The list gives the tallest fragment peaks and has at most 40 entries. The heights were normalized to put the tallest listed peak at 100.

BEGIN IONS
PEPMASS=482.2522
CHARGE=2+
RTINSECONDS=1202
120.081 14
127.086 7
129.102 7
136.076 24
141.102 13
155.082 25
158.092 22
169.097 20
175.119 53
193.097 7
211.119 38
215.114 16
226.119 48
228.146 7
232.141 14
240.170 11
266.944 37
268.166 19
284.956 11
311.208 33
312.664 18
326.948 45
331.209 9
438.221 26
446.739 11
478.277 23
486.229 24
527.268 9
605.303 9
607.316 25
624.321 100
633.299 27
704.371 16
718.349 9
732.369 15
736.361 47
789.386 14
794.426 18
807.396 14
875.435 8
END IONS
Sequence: AREEFVGR
Certainty: almost certain, 99%
Runners-up: none
Formula: C41H66N14O13; Mass error: -3.7 ppm; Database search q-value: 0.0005; Source protein: Ribonuclease R (rnr, A0A918PU00); Residues: 156-163; Residues whose order the peaks leave open: none
Peak assignments:
- y1, 175.12
- y2, 232.14
- y3, 331.21
- y4, 478.28
- y5, 607.32
- y6, 736.36
- y7(2+), 446.74
- b2, 228.15
- b4, 486.23
- b5, 633.30
- b6, 732.37
- b7, 789.39
- y1-17, 158.09
- y2-17, 215.11
- y6-18, 718.35
- y7-17, 875.44
- y7-17(2+), 438.22
- b2-17, 211.12
- a5, 605.30
- a6, 704.37
- immonium F, 120.08

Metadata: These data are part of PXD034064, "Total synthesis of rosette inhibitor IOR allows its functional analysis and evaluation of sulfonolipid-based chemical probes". Digestion protease: trypsin.